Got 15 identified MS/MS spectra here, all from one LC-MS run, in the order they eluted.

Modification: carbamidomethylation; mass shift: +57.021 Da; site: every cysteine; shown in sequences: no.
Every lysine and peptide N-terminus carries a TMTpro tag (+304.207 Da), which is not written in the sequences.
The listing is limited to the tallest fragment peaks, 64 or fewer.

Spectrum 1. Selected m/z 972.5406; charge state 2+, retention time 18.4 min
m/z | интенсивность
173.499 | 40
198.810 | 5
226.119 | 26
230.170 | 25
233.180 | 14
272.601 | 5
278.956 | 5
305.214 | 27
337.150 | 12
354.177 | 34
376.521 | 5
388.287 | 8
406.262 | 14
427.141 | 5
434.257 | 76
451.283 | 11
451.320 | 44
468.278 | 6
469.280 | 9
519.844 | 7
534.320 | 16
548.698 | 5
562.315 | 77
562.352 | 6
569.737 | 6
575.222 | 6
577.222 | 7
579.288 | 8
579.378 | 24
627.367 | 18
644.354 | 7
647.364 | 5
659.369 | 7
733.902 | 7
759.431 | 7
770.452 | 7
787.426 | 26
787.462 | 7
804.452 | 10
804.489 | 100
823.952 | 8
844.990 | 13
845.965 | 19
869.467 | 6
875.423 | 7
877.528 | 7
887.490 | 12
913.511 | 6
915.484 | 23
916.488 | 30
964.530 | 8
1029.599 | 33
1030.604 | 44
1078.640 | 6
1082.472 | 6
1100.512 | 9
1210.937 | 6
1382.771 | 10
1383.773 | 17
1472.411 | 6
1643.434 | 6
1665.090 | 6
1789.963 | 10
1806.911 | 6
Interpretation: EQPQQPQPQQK (0.99)
Explained peaks:
804.489,y4
562.315,b2
434.257,b1
451.320,y1
354.177,int QPQ
1029.599,y6
305.214,intact tag
787.426,b4
226.119,int QP
579.378,y2
915.484,b5
534.320,a2
406.262,a1
887.490,a5
1382.771,y9
579.288,int PQQPQ
659.369,b3
759.431,a4
787.462,y4-NH3
562.352,y2-NH3

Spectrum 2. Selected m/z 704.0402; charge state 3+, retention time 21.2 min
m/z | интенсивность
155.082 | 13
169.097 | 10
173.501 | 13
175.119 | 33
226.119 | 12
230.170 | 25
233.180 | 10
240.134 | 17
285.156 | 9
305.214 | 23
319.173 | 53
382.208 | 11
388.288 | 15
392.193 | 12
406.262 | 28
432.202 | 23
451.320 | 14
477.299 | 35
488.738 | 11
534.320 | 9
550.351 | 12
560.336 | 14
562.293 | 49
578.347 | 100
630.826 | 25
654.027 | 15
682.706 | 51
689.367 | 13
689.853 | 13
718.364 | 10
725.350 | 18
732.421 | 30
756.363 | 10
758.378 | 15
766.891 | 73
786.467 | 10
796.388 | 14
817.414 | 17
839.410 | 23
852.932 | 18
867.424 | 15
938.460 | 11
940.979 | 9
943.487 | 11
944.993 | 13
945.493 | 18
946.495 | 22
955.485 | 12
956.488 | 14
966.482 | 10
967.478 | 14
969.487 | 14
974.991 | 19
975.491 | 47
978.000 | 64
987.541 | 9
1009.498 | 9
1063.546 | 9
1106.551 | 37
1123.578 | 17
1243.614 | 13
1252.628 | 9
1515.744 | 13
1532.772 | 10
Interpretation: TATPGPGTPAAAAGPRPCR (0.99)
Explained peaks:
578.347,b3
766.891,y16²⁺
562.293,y11²⁺
1106.551,y11-NH3
477.299,b2
175.119,y1
732.421,b5
406.262,b1
432.202,y3
305.214,intact tag
852.932,y18²⁺
725.350,y6-NH3
1123.578,y11
817.414,y17²⁺
240.134,int PAA
867.424,y8-NH3
758.378,y16-NH3²⁺
956.488,y9+i
796.388,y7-NH3
560.336,b3-H2O
1515.744,y16-NH3
155.082,int PG
689.853,y14²⁺
226.119,int AGP
955.485,y9
550.351,a3
382.208,int PAAAA
938.460,y9-NH3
718.364,y15²⁺
1532.772,y16
169.097,int PA
987.541,b8
1009.498,y10-NH3
285.156,int AAAA

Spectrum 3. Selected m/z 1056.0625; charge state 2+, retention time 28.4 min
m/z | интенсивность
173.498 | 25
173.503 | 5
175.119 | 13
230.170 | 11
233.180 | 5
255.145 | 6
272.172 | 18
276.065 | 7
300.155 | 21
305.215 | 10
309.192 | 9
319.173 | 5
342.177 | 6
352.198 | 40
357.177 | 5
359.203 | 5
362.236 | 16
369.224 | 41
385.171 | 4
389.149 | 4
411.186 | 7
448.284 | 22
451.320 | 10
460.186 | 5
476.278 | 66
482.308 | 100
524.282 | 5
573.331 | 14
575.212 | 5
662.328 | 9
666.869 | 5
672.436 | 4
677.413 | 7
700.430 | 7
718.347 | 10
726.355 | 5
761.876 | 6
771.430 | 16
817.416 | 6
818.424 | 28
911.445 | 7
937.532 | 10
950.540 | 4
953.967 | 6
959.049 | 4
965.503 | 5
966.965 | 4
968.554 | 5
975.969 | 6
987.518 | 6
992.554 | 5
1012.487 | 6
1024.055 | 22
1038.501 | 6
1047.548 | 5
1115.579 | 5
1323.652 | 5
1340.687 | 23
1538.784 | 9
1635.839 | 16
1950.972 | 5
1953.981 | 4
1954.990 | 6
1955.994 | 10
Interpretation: GNPPTPGAQAVVGSSQPSR (0.95)
Explained peaks:
476.278,b2
818.424,y17²⁺
1340.687,y14
448.284,a2
1635.839,y17
362.236,b1
771.430,b5
573.331,b3
175.119,y1
718.347,y7
305.215,intact tag
1538.784,y16
987.518,y10
342.177,y3-NH3
817.416,y8
1047.548,p-NH3²⁺
1323.652,y14-NH3
524.282,int PGAQAV
359.203,y3
1115.579,y11

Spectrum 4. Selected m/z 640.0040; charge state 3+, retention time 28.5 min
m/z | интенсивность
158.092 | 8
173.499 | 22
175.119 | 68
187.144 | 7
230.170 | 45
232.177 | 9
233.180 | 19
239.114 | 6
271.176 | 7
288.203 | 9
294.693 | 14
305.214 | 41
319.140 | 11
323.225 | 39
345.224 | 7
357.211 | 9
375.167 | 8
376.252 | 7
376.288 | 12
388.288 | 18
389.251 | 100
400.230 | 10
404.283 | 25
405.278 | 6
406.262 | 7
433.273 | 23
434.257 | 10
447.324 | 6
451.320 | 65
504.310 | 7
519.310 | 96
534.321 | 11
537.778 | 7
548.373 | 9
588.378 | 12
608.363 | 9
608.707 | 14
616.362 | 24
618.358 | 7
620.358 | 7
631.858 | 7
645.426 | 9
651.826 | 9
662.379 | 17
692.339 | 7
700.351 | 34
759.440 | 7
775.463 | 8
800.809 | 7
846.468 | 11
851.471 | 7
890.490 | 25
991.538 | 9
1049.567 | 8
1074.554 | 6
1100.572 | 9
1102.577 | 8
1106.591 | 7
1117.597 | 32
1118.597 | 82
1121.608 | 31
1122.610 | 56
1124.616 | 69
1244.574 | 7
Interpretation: VDPPMGEEGNHK (0.99)
Explained peaks:
519.310,b2
451.320,y1
305.214,intact tag
700.351,y10²⁺
404.283,b1
616.362,b3
294.693,y2²⁺
376.288,a1
588.378,y2
651.826,y9²⁺
537.778,y7²⁺
759.440,y4
1074.554,y7

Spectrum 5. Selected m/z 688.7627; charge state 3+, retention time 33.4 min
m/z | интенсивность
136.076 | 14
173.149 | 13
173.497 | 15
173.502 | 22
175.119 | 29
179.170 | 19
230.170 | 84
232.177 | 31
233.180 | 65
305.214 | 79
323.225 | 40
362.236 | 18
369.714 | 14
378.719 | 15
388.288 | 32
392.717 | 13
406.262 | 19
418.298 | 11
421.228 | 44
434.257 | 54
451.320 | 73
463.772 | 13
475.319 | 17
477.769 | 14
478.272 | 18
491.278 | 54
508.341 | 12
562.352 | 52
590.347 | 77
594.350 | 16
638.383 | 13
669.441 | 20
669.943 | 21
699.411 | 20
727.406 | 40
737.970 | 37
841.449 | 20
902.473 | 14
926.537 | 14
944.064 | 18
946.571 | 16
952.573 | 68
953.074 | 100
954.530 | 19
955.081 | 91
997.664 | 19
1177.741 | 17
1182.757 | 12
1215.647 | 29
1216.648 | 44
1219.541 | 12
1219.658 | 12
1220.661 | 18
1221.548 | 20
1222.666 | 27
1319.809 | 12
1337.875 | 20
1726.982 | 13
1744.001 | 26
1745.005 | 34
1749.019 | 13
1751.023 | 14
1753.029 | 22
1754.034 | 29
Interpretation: EGVHGGLINKK (0.99)
Explained peaks:
305.214,intact tag
590.347,b3
451.320,y1
491.278,b2
434.257,b1
562.352,a3
421.228,b6²⁺
727.406,b4
737.970,y8²⁺
669.943,y7²⁺+i
1337.875,y7
669.441,y7²⁺
699.411,a4
841.449,b6
997.664,y3
406.262,a1
954.530,b7
477.769,b7²⁺
926.537,a7
392.717,b5²⁺

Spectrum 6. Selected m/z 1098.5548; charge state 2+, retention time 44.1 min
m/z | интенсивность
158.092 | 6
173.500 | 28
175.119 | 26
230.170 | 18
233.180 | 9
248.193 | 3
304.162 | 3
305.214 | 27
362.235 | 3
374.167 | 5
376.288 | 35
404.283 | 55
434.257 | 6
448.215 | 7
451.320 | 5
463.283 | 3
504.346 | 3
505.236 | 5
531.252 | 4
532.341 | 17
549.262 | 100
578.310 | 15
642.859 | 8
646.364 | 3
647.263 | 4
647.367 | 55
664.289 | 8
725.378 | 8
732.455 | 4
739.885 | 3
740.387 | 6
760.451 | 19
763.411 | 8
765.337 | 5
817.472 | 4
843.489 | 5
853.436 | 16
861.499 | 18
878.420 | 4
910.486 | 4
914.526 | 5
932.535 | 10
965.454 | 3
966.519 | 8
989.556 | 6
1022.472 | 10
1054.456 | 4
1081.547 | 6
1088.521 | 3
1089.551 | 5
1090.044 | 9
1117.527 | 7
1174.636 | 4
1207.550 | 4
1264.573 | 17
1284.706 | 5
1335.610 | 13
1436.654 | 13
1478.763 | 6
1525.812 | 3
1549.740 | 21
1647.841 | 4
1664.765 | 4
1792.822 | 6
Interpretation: VQDLTAGGQGSLTDTGSER (0.99)
Explained peaks:
549.262,y5
404.283,b1
647.367,b3
376.288,a1
305.214,intact tag
175.119,y1
1549.740,y16
760.451,b4
861.499,b5
532.341,b2
1264.573,y13
1335.610,y14
1436.654,y15
932.535,b6
1022.472,y10
1090.044,p-NH3²⁺
664.289,y6
448.215,y4
989.556,b7
1792.822,y18
158.092,y1-NH3
1089.551,p-H2O²⁺
374.167,y3-NH3
843.489,b5-H2O
914.526,b6-H2O
765.337,y7
1174.636,b9
1207.550,y12
1647.841,b14
732.455,a4
1664.765,y17
878.420,y8
647.263,y6-NH3
531.252,y5-H2O
504.346,a2
965.454,y9
304.162,y2

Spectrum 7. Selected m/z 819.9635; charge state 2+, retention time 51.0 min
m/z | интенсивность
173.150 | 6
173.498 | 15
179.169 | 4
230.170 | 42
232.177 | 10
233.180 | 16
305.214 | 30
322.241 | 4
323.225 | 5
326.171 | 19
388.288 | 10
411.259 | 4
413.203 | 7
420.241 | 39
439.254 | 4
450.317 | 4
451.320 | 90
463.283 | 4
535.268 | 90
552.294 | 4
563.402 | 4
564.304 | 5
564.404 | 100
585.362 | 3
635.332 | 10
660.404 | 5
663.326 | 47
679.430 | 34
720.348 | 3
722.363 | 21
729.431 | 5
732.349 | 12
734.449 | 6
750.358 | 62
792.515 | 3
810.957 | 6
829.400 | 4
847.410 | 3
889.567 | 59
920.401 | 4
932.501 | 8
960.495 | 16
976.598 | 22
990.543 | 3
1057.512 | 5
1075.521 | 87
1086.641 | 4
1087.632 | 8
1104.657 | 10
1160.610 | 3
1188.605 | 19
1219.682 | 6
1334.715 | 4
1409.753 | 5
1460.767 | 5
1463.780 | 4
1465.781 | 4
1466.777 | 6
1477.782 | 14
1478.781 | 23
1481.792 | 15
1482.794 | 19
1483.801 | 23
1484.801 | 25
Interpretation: DDQSPLDIK (0.99)
Explained peaks:
564.404,y2
451.320,y1
535.268,b2
1075.521,b7
750.358,b4
889.567,y5
663.326,b3
420.241,b1
679.430,y3
305.214,intact tag
976.598,y6
722.363,a4
1188.605,b8
326.171,int PLD
960.495,b6
732.349,b4-H2O
635.332,a3
1104.657,y7
932.501,a6
1087.632,y7-NH3
413.203,int SPLD
810.957,p-H2O²⁺
1219.682,y8
1057.512,b7-H2O
1086.641,y7-H2O
439.254,int PLDI
829.400,b5-H2O
847.410,b5
792.515,y4
1160.610,a8

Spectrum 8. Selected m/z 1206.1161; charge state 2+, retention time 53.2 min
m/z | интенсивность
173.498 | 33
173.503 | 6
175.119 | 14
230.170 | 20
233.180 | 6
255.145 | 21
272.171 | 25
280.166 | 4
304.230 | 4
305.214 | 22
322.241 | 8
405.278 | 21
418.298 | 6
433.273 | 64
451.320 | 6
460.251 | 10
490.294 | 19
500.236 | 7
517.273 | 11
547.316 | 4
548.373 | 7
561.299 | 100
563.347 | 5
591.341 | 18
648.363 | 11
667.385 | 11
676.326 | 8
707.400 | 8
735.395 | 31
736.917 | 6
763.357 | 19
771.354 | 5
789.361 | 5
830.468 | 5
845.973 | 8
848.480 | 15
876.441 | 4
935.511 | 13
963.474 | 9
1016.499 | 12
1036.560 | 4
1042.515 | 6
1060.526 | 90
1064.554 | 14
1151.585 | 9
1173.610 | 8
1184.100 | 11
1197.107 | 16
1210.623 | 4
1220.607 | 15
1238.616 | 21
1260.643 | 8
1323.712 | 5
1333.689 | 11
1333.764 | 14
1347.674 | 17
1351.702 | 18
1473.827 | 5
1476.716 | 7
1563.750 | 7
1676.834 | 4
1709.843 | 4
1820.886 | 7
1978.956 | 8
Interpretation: QGTGSLSESSIPSISDTSTPR (0.99)
Explained peaks:
561.299,y5
1060.526,y10
433.273,b1
735.395,b5
272.171,y2
305.214,intact tag
255.145,y2-NH3
405.278,a1
1238.616,b10
763.357,y7
490.294,b2
591.341,b3
1351.702,b11
1347.674,y13
1197.107,p-H2O²⁺
1220.607,b10-H2O
848.480,b6
1064.554,b8
175.119,y1
935.511,b7
1333.689,b11-H2O
648.363,b4
460.251,y4
963.474,y9
1151.585,b9
1173.610,y11
707.400,a5
1260.643,y12
1978.956,y20
676.326,y6
500.236,int PSISD
1820.886,y18
1476.716,y14
1563.750,y15
1042.515,y10-H2O
563.347,a3
1323.712,a11
830.468,b6-H2O
1210.623,a10
876.441,y8
1676.834,y16
1036.560,a8

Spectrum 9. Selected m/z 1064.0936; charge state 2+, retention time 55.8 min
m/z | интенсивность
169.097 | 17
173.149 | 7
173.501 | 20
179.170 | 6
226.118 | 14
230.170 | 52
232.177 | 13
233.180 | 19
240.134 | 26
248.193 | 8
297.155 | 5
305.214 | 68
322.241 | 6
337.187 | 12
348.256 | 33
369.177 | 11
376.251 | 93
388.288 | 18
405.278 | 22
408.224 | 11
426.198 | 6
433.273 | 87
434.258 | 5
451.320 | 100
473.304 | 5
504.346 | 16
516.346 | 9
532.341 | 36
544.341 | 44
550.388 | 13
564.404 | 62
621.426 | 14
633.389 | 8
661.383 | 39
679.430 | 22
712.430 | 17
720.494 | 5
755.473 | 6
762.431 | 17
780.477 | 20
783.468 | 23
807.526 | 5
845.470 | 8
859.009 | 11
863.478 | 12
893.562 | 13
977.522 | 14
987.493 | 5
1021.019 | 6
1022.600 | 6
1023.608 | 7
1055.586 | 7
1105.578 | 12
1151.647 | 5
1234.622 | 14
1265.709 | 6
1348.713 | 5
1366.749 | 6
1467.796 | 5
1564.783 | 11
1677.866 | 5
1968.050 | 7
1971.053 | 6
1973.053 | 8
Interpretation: QVETTNQELTDLK (0.99)
Explained peaks:
451.320,y1
433.273,b1
305.214,intact tag
564.404,y2
661.383,b3
532.341,b2
679.430,y3
405.278,a1
780.477,y4
762.431,b4
504.346,a2
1234.622,b8
977.522,b6
893.562,y5
1105.578,b7
863.478,b5
845.470,b5-H2O
633.389,a3
1055.586,p-NH3²⁺
1023.608,y6+i
1022.600,y6

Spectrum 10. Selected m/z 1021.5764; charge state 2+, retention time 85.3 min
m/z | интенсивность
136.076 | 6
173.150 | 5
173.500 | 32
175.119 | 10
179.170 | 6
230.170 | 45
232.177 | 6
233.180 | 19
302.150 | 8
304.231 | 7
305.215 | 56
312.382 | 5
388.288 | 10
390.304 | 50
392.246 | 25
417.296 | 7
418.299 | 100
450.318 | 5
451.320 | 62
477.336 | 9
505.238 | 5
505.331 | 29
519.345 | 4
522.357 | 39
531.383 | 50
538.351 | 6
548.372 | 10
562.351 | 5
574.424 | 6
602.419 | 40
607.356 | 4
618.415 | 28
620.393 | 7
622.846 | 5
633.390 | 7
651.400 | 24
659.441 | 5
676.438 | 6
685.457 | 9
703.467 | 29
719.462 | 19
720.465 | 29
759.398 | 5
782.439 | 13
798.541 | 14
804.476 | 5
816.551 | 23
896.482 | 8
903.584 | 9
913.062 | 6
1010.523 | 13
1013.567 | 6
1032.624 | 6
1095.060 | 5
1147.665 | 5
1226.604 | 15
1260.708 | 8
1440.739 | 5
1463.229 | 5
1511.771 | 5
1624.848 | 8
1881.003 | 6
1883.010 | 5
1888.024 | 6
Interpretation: ILATLSENNMEAK (0.99)
Explained peaks:
418.299,b1
451.320,y1
305.215,intact tag
390.304,a1
531.383,b2
602.419,b3
522.357,y2
505.331,y2-NH3
703.467,b4
651.400,y3
816.551,b5
1226.604,y8
798.541,b5-H2O
1010.523,y6
782.439,y4
903.584,b6
685.457,b4-H2O
896.482,y5
1260.708,b9
1624.848,y12
633.390,y3-H2O
574.424,a3
1032.624,b7
1440.739,y10
1511.771,y11

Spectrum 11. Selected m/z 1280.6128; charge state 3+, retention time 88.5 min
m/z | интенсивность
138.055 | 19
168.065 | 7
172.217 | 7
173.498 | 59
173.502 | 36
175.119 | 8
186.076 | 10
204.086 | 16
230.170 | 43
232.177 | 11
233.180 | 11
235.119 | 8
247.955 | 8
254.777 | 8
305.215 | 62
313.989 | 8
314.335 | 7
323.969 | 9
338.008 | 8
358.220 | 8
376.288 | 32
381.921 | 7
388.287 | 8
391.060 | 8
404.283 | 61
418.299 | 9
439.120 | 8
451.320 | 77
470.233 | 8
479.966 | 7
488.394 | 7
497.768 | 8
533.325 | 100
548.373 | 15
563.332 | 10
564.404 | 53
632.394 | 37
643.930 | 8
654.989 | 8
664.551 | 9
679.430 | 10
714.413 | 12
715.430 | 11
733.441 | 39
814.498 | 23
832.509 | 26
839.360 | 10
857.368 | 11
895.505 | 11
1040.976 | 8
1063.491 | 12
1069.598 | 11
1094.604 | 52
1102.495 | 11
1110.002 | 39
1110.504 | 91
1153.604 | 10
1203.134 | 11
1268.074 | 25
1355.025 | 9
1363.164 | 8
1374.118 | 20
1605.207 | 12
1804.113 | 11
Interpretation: VEVTVFDPDSLDPNRCESCYGAESEDIK (0.90)
Explained peaks:
533.325,b2
1110.504,y16²⁺+i
451.320,y1
305.215,intact tag
404.283,b1
564.404,y2
1094.604,b7
1110.002,y16²⁺
733.441,b4
632.394,b3
376.288,a1
832.509,b5
814.498,b5-H2O
895.505,y5
715.430,b4-H2O
679.430,y3

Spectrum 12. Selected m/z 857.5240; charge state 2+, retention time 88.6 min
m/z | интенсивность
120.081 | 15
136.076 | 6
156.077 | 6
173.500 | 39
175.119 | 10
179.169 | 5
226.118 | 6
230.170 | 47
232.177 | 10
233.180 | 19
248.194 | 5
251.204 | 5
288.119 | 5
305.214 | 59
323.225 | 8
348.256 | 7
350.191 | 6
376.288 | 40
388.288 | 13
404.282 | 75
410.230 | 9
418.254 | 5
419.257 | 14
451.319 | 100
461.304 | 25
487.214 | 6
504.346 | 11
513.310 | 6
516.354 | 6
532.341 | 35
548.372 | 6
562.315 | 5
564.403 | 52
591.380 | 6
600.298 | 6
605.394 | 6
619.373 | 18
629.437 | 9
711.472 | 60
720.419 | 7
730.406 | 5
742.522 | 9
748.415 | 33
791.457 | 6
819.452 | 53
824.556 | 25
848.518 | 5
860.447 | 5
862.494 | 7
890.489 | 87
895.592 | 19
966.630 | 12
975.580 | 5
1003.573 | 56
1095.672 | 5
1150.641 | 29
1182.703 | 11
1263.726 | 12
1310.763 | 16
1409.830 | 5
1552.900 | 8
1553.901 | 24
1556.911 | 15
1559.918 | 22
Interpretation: VGASEAALFLK (0.99)
Explained peaks:
451.319,y1
890.489,b7
404.282,b1
711.472,y3
305.214,intact tag
1003.573,b8
819.452,b6
564.403,y2
376.288,a1
532.341,b3
748.415,b5
1150.641,b9
461.304,b2
824.556,y4
895.592,y5
619.373,b4
1310.763,y10
120.081,imm(F)
966.630,y6
1263.726,b10
1182.703,y8
504.346,a3
720.419,a5
862.494,a7
791.457,a6
591.380,a4
1095.672,y7
975.580,a8
288.119,int ASE
730.406,b5-H2O
848.518,p-H2O²⁺

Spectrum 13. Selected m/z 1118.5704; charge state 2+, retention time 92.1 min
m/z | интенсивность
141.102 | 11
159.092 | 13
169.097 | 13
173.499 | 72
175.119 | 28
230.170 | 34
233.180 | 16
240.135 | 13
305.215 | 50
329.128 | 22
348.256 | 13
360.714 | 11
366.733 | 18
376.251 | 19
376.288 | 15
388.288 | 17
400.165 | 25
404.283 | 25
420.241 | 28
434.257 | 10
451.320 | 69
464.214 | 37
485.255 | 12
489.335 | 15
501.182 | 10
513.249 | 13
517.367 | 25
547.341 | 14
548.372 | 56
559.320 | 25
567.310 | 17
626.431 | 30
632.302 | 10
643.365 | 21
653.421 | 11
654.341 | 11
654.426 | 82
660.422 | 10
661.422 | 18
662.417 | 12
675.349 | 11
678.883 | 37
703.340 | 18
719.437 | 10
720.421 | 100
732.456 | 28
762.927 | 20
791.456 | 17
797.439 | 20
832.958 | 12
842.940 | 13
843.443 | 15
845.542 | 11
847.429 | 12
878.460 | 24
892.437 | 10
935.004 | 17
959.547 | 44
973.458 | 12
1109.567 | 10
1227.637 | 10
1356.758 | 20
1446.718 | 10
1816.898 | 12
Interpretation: DLEQSLQAAEEQLSQSR (0.90)
Explained peaks:
305.215,intact tag
420.241,b1
175.119,y1
847.429,y7
1816.898,y16
1109.567,p-H2O²⁺
1446.718,y13

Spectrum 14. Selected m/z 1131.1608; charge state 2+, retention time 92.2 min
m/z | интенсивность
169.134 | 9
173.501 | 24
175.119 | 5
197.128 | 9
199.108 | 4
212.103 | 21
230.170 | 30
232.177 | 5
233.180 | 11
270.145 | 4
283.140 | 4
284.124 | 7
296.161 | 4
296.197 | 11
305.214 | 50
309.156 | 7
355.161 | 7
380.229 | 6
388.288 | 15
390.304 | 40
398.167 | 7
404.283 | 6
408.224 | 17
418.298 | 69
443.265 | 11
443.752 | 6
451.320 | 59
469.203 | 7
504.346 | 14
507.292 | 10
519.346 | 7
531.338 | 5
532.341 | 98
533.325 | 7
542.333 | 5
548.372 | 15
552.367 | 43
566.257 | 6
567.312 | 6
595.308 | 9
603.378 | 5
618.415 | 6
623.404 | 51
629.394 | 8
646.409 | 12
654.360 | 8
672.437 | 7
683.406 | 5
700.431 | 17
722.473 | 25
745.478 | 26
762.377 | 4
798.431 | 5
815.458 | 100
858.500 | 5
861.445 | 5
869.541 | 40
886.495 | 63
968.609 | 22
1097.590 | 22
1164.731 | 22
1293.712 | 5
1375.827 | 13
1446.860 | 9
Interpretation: LNPADAPNPVVFVATK (0.99)
Explained peaks:
815.458,b5
532.341,b2
418.298,b1
886.495,b6
451.320,y1
623.404,y3
305.214,intact tag
552.367,y2
869.541,y5
390.304,a1
722.473,y4
1097.590,b8
968.609,y6
1164.731,y8
212.103,int NP
700.431,b4
408.224,int PNPV
504.346,a2
1375.827,y10
443.265,int PVVF
296.197,int PVV
507.292,int PNPVV
169.134,int PV-CO
197.128,int PV
1446.860,y11
654.360,int PNPVVF
629.394,b3
672.437,a4
284.124,int PAD
309.156,int PNP
355.161,int PADA
398.167,int NPAD
566.257,int PADAPN
1293.712,b10
798.431,b5-NH3
542.333,int PVVFV
683.406,b4-NH3
858.500,a6
283.140,int NPA

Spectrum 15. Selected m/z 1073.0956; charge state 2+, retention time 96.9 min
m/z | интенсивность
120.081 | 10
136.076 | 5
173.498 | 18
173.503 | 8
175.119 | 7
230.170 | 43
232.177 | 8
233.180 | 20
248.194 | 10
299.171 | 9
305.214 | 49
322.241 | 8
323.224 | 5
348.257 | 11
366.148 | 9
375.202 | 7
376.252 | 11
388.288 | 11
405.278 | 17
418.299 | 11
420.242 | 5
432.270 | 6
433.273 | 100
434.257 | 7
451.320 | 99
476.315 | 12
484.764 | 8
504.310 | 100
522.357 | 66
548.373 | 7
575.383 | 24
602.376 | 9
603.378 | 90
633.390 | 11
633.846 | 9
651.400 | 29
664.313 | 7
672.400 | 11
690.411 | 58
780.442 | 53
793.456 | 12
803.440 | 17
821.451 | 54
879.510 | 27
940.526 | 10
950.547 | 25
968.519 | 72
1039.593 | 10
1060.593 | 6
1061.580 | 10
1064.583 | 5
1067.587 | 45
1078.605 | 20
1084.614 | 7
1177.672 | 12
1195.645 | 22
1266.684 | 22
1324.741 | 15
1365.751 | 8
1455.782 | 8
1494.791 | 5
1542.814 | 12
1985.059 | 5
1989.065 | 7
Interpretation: QAVSMFVQAVEEAK (0.99)
Explained peaks:
504.310,b2
433.273,b1
451.320,y1
603.378,b3
968.519,b6
522.357,y2
690.411,b4
821.451,b5
780.442,y4
305.214,intact tag
1067.587,b7
651.400,y3
879.510,y5
950.547,y6
575.383,a3
1195.645,b8
1266.684,b9
1078.605,y7
803.440,b5-H2O
405.278,a1
1324.741,y9
1542.814,y11
476.315,a2
1177.672,y8
793.456,a5
672.400,b4-H2O
633.390,y3-H2O
120.081,imm(F)
1061.580,y7-NH3
940.526,a6
1039.593,a7
299.171,int VQA
366.148,int SMF
1365.751,b10
1455.782,y10
375.202,int FVQ
1060.593,y7-H2O
1064.583,p-NH3²⁺
1494.791,b11

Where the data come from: The analysed material came from Rattus norvegicus. Recorded for this sample: material: whole brain. For digestion, trypsin was used. Fragmentation by HCD; spectra measured on Orbitrap Fusion.